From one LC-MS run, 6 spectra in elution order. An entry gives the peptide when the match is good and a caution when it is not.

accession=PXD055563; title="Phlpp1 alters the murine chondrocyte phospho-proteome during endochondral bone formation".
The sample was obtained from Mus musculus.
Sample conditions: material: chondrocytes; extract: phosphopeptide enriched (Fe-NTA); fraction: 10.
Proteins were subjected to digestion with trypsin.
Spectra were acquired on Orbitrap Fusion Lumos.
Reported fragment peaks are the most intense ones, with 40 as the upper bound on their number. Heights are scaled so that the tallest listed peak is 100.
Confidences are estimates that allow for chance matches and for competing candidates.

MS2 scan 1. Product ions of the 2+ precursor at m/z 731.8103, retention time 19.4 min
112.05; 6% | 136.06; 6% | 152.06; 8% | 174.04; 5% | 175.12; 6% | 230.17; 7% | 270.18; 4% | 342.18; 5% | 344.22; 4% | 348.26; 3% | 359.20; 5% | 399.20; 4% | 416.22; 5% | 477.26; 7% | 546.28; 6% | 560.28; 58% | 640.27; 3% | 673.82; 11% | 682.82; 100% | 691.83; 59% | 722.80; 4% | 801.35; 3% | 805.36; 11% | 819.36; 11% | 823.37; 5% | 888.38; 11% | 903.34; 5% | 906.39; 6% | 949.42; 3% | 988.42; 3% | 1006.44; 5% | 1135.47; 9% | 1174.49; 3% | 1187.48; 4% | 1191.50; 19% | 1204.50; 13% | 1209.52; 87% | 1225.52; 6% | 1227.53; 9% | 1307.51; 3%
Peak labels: 175.12 [y1 +R], 359.20 [y3 +PS], 416.22 [y4 +G], 560.28 [y6 +GS], 819.36 [y9 +GSD], 477.26 [b2 +[TMTpro]-GD], 903.34 [b6], 342.18 [y3-NH3], 399.20 [y4-NH3], 801.35 [y9-H2O], 888.38 [y10-H3PO4], 546.28 [b3-H3PO4], 805.36 [b6-H3PO4], 949.42 [b8-H3PO4], 1006.44 [b9-H3PO4], 682.82 [parent-H3PO4^2], 722.80 [parent-H2O^2]
Proposed peptide: [TMTpro]-GDS[Phospho]GSDGSGPSR, 99%
Cleavages seen: 6 of 11

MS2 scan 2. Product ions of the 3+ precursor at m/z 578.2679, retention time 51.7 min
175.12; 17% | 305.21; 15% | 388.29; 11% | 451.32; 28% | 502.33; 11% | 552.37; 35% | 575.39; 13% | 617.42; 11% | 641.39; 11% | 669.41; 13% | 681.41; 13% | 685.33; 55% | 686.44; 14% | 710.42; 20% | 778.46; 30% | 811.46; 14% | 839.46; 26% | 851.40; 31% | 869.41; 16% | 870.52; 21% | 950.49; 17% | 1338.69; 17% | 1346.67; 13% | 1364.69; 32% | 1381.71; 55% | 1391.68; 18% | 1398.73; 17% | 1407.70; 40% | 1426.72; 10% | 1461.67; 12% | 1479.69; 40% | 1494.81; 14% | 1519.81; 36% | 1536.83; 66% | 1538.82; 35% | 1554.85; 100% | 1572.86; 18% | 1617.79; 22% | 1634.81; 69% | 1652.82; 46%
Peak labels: 175.12 [y1 +R], 685.33 [y5], 617.42 [b2 +[TMTpro]-RR], 851.40 [y7-H3PO4], 686.44 [b3-H3PO4], 950.49 [b5-H3PO4], 305.21 [whole tag]
Proposed peptide: [TMTpro]-RRS[Phospho]PS[Phospho]PYYSR, 90%
Cleavages seen: 3 of 9

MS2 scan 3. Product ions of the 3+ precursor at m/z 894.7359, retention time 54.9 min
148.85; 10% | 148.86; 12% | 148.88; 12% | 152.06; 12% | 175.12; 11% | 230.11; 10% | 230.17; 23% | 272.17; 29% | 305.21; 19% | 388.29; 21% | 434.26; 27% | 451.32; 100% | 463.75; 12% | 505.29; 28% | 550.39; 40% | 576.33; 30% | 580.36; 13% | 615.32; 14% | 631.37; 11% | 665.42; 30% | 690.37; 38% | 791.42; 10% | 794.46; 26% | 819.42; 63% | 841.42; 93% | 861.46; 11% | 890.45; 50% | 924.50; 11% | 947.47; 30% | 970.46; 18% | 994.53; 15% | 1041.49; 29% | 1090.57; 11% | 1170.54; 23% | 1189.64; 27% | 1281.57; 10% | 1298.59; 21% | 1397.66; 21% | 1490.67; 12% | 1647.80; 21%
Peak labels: 451.32 [y1 +K[TMTpro]], 550.39 [y2 +V], 665.42 [y3 +D], 794.46 [y4 +E], 994.53 [y6 +AE], 434.26 [b1 +[TMTpro]-E], 505.29 [b2 +A], 576.33 [b3 +A], 690.37 [b4 +N], 819.42 [b5 +E], 890.45 [b6 +A], 947.47 [b7 +G], 791.42 [a5], 305.21 [whole tag]
Proposed peptide: [TMTpro]-EAANEAGDS[Phospho]SQDEAEEDVK[TMTpro], 60%; [TMTpro]-EAANEAGDSS[Phospho]QDEAEEDVK[TMTpro], 40%

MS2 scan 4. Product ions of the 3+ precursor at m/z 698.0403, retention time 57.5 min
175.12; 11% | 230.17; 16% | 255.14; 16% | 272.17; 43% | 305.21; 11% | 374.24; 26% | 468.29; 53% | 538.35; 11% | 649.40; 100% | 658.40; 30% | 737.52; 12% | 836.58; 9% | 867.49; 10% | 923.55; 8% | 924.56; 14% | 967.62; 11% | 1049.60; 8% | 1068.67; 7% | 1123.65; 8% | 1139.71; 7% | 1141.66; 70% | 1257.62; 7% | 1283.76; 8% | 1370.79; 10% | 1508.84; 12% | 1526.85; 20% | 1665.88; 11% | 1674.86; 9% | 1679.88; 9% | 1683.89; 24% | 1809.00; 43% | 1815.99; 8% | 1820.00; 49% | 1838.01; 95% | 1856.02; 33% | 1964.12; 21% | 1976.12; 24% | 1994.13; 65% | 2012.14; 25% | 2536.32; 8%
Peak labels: 175.12 [y1 +R], 272.17 [y2 +P], 468.29 [y4 +PV], 737.52 [b1 +[TMTpro]-K[TMTpro]], 836.58 [b2 +V], 967.62 [b3 +M], 1068.67 [b4 +T], 1139.71 [b5 +A], 1283.76 [b7 +SG], 1370.79 [b8 +S], 255.14 [y2-NH3], 1257.62 [y13-H3PO4], 1526.85 [b10-H3PO4], 305.21 [whole tag]
Proposed peptide: [TMTpro]-K[TMTpro]VMTASGSSS[Phospho]PVPR, 80%; [TMTpro]-K[TMTpro]VMTASGSS[Phospho]SPVPR, 15%

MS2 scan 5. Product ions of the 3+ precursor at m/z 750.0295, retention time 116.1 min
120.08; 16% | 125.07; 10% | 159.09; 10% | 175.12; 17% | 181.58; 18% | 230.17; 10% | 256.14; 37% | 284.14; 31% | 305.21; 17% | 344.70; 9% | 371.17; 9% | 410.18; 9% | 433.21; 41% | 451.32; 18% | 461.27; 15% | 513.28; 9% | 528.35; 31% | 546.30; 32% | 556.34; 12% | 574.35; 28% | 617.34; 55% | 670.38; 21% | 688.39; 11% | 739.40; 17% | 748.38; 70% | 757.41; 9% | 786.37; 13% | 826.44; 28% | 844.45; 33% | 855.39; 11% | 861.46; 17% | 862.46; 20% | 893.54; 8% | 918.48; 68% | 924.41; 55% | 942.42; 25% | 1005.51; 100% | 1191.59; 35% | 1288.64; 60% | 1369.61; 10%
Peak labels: 175.12 [y1 +R], 433.21 [y4 +GNS], 546.30 [y5 +L], 617.34 [y6 +A], 748.38 [y7 +M], 861.46 [y8 +L], 918.48 [y9 +G], 1005.51 [y10 +S], 1191.59 [y11 +W], 1288.64 [y12 +P], 786.37 [b4], 461.27 [b2-H3PO4], 574.35 [b3-H3PO4], 688.39 [b4-H3PO4], 855.39 [b5-H2O], 862.46 [b6-H3PO4], 942.42 [b6-H2O], 1369.61 [b10-H2O], 256.14 [internal PW-CO], 284.14 [internal PW], 371.17 [internal SPW], 159.09 [Imm-W], 305.21 [whole tag]
Proposed peptide: [TMTpro]-SS[Phospho]LNSSPWSGLMALGNSR, 50%; [TMTpro]-S[Phospho]SLNSSPWSGLMALGNSR, 45%

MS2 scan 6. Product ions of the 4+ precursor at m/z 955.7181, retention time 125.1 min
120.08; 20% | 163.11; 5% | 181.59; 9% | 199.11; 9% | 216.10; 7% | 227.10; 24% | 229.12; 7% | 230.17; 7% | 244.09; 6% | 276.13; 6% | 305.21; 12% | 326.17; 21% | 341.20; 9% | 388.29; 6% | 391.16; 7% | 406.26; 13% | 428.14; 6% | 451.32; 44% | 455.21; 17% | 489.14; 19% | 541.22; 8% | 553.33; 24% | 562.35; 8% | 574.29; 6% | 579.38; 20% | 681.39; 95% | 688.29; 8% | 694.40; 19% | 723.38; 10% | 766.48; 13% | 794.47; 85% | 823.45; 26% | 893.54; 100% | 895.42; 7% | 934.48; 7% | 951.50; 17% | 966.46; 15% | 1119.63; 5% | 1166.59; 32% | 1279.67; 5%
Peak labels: 451.32 [y1 +K[TMTpro]], 579.38 [y2 +Q], 694.40 [y3 +D], 823.45 [y4 +E], 951.50 [y5 +Q], 1166.59 [y7 +SQ], 1279.67 [y8 +I], 406.26 [b1 +[TMTpro]-T], 553.33 [b2 +F], 681.39 [b3 +Q], 794.47 [b4 +I], 893.54 [b5 +V], 1119.63 [b7 +PE], 562.35 [y2-NH3], 934.48 [y5-NH3], 766.48 [a4], 199.11 [internal PE-CO], 216.10 [internal SQ], 227.10 [internal PE], 229.12 [internal EV], 244.09 [internal QD], 276.13 [internal FQ], 326.17 [internal VPE], 391.16 [internal FQD], 455.21 [internal PEVE], 489.14 [internal FS[Phospho]SS], 120.08 [Imm-F], 305.21 [whole tag]
Proposed peptide: [TMTpro]-TFQIVPEVEFS[Phospho]SSSDLFQDISQQEDQK[TMTpro], 30%; [TMTpro]-TFQIVPEVEFSS[Phospho]SSDLFQDISQQEDQK[TMTpro], 25%; [TMTpro]-TFQIVPEVEFSSS[Phospho]SDLFQDISQQEDQK[TMTpro], 25%; [TMTpro]-TFQIVPEVEFSSSS[Phospho]DLFQDISQQEDQK[TMTpro], 20%